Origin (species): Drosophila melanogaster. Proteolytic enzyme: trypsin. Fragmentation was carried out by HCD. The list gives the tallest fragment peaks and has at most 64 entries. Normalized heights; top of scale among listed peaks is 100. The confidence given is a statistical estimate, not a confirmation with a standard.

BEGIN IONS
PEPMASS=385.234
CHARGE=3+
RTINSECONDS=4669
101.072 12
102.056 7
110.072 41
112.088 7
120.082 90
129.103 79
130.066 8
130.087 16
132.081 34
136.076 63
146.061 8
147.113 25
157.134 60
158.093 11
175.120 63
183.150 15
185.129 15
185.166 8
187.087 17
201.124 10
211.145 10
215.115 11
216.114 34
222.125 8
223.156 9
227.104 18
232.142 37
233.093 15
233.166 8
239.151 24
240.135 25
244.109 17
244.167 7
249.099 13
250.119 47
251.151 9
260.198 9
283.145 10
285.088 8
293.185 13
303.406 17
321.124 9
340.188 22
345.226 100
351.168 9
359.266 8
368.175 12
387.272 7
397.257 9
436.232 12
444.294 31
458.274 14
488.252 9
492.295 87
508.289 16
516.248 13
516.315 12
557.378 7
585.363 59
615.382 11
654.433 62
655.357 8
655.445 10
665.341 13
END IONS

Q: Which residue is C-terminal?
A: Arginine, symbol R.

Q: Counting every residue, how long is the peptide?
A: Length: 10 residues.

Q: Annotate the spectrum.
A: 101.07 imm(Q) | 112.09 imm(R-NH3) | 158.09 y1-NH3 | 175.12 y1 | 215.12 y2-NH3 | 216.11 a2 | 232.14 y2 | 244.11 b2 | 345.23 y3 | 444.29 y4 | 557.38 y5 | 654.43 y6

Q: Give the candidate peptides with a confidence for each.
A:
1. GWQKPIVIGR (prob. 99%)

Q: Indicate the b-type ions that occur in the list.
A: b2.

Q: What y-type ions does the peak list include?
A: y1, y2, y3, y4, y5 and y6.

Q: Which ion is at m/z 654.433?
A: Peak at m/z 654.433, assigned y6: the last 6 residues (PIVIGR), charge 1+.

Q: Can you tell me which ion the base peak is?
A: The ion y3 gives the peak at m/z 345.226; it corresponds to the last 3 residues (IGR), charge 1+.